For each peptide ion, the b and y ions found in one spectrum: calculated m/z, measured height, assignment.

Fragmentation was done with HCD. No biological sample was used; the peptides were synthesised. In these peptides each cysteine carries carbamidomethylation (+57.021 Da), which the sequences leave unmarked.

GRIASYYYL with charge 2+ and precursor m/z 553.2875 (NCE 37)
mz[132.1019] = 310 (y1) | mz[214.1299] = 80 (b2) | mz[295.1652] = 330 (y2) |
mz[327.2139] = 30 (b3) | mz[398.2510] = 30 (b4) | mz[485.2831] = 180 (b5) |
mz[648.3464] = 999 (b6) | mz[811.4097] = 939 (b7) | mz[974.4730] = 110 (b8)

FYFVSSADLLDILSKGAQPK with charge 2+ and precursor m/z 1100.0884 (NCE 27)
mz[147.1128] = 160 (y1) | mz[244.1656] = 999 (y2) | mz[311.1390] = 519 (b2) |
mz[443.2613] = 320 (y4) | mz[458.2074] = 959 (b3) | mz[500.2827] = 260 (y5) |
mz[557.2758] = 240 (b4) | mz[628.3777] = 280 (y6) | mz[644.3079] = 180 (b5) |
mz[715.4097] = 380 (y7) | mz[821.9542] = 480 (y16 2+) | mz[828.4938] = 519 (y8) |
mz[871.4883] = 180 (y17 2+) | mz[941.5778] = 360 (y9) | mz[945.0226] = 480 (y18 2+) |
mz[1056.6047] = 639 (y10) | mz[1169.6888] = 400 (y11) | mz[1282.7729] = 360 (y12) |
mz[1397.7998] = 639 (y13) | mz[1468.8369] = 260 (y14) | mz[1555.8690] = 260 (y15) |
mz[1642.9010] = 500 (y16) | mz[1956.0114] = 240 (b18)

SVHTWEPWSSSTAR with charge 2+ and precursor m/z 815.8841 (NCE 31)
mz[175.1190] = 70 (y1) | mz[246.1561] = 20 (y2) | mz[324.1666] = 420 (b3) |
mz[425.2143] = 270 (b4) | mz[434.2358] = 30 (y4) | mz[446.2196] = 20 (y8 2+) |
mz[521.2678] = 30 (y5) | mz[608.2998] = 60 (y6) | mz[611.2936] = 90 (b5) |
mz[722.8339] = 420 (y12 2+) | mz[740.3362] = 150 (b6) | mz[794.3792] = 50 (y7) |
mz[891.4319] = 999 (y8) | mz[1020.4745] = 430 (y9) | mz[1023.4683] = 20 (b8) |
mz[1206.5538] = 589 (y10) | mz[1307.6014] = 559 (y11) | mz[1444.6604] = 30 (y12)

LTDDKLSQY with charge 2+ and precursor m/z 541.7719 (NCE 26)
mz[182.0812] = 350 (y1) | mz[215.1390] = 539 (b2) | mz[310.1397] = 50 (y2) |
mz[330.1660] = 30 (b3) | mz[387.2056] = 10 (b7 2+) | mz[397.1718] = 40 (y3) |
mz[445.1929] = 30 (b4) | mz[451.2349] = 70 (b8 2+) | mz[485.2298] = 60 (y8 2+) |
mz[510.2558] = 40 (y4) | mz[573.2878] = 90 (b5) | mz[638.3508] = 50 (y5) |
mz[686.3719] = 100 (b6) | mz[753.3777] = 140 (y6) | mz[773.4039] = 110 (b7) |
mz[868.4047] = 999 (y7) | mz[901.4625] = 250 (b8) | mz[969.4524] = 539 (y8)

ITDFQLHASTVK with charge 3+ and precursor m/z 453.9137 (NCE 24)
mz[147.1128] = 70 (y1) | mz[215.1390] = 120 (b2) | mz[246.1812] = 20 (y2) |
mz[321.6821] = 10 (y6 2+) | mz[347.2289] = 10 (y3) | mz[434.2609] = 30 (y4) |
mz[442.2534] = 30 (y8 2+) | mz[505.2980] = 80 (y5) | mz[515.7877] = 240 (y9 2+) |
mz[573.3011] = 579 (y10 2+) | mz[605.2930] = 20 (b5) | mz[623.8250] = 999 (y11 2+) |
mz[642.3569] = 150 (y6) | mz[755.4410] = 100 (y7) | mz[883.4996] = 40 (y8) |
mz[1030.5680] = 20 (y9)

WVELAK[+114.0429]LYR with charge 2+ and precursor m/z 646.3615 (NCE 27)
mz[175.1190] = 60 (y1) | mz[286.1550] = 300 (b2) | mz[338.1823] = 110 (y2) |
mz[415.1976] = 170 (b3) | mz[439.2664] = 10 (y6 2+) | mz[451.2664] = 100 (y3) |
mz[503.7876] = 50 (y7 2+) | mz[528.2817] = 50 (b4) | mz[553.3218] = 30 (y8 2+) |
mz[599.3188] = 40 (b5) | mz[693.4042] = 180 (y4) | mz[764.4413] = 290 (y5) |
mz[841.4567] = 20 (b6) | mz[877.5254] = 270 (y6) | mz[954.5407] = 40 (b7) |
mz[1006.5680] = 999 (y7) | mz[1105.6365] = 130 (y8) | mz[1117.6040] = 40 (b8)

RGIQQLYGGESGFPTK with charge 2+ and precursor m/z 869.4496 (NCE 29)
mz[147.1128] = 110 (y1) | mz[248.1605] = 70 (y2) | mz[345.2133] = 999 (y3) |
mz[455.2725] = 30 (b4) | mz[492.2816] = 70 (y4) | mz[549.3031] = 50 (y5) |
mz[551.7856] = 40 (b10 2+) | mz[583.3311] = 30 (b5) | mz[595.3016] = 20 (b11 2+) |
mz[623.8124] = 30 (b12 2+) | mz[636.3351] = 130 (y6) | mz[696.4152] = 80 (b6) |
mz[697.3466] = 20 (b13 2+) | mz[822.3992] = 20 (y8) | mz[859.4785] = 120 (b7) |
mz[879.4207] = 70 (y9) | mz[916.4999] = 30 (b8) | mz[973.5214] = 20 (b9) |
mz[1042.4840] = 40 (y10) | mz[1102.5640] = 140 (b10) | mz[1155.5681] = 20 (y11) |
mz[1189.5961] = 50 (b11) | mz[1246.6174] = 160 (b12) | mz[1393.6859] = 679 (b13) |
mz[1591.7864] = 40 (b15)

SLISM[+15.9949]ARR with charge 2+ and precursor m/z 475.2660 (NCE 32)
mz[175.1190] = 856 (y1) | mz[201.1234] = 999 (b2) | mz[314.2074] = 143 (b3) |
mz[375.2080] = 285 (y6 2+) | mz[636.3246] = 143 (y5)

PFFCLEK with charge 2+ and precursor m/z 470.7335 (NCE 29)
mz[147.1128] = 230 (y1) | mz[245.1284] = 320 (b2) | mz[276.1554] = 130 (y2) |
mz[389.2395] = 170 (y3) | mz[392.1969] = 70 (b3) | mz[549.2701] = 240 (y4) |
mz[552.2275] = 120 (b4) | mz[665.3116] = 40 (b5) | mz[696.3385] = 999 (y5) |
mz[794.3542] = 30 (b6) | mz[843.4069] = 999 (y6)

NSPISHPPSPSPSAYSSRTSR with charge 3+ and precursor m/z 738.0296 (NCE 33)
mz[175.1190] = 20 (y1) | mz[202.0822] = 10 (b2) | mz[299.1350] = 30 (b3) |
mz[412.2191] = 20 (b4) | mz[464.2358] = 10 (y8 2+) | mz[499.2511] = 20 (b5) |
mz[556.2782] = 20 (y10 2+) | mz[636.3100] = 40 (b6) | mz[648.3206] = 70 (y12 2+) |
mz[691.8366] = 40 (y13 2+) | mz[740.3630] = 230 (y14 2+) | mz[788.8893] = 999 (y15 2+) |
mz[857.4188] = 70 (y16 2+) | mz[900.9348] = 90 (y17 2+) | mz[957.4769] = 30 (y18 2+) |
mz[1006.0032] = 60 (y19 2+) | mz[1295.6339] = 10 (y12)

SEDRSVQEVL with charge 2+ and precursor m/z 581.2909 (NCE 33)
mz[132.1019] = 120 (y1) | mz[217.0819] = 60 (b2) | mz[231.1703] = 100 (y2) |
mz[337.6588] = 20 (b6 2+) | mz[401.6881] = 80 (b7 2+) | mz[466.2094] = 90 (b8 2+) |
mz[488.2100] = 40 (b4) | mz[575.2420] = 50 (b5) | mz[674.3104] = 260 (b6) |
mz[802.3690] = 350 (b7) | mz[931.4116] = 999 (b8) | mz[945.5000] = 20 (y8) |
mz[1030.4800] = 90 (b9)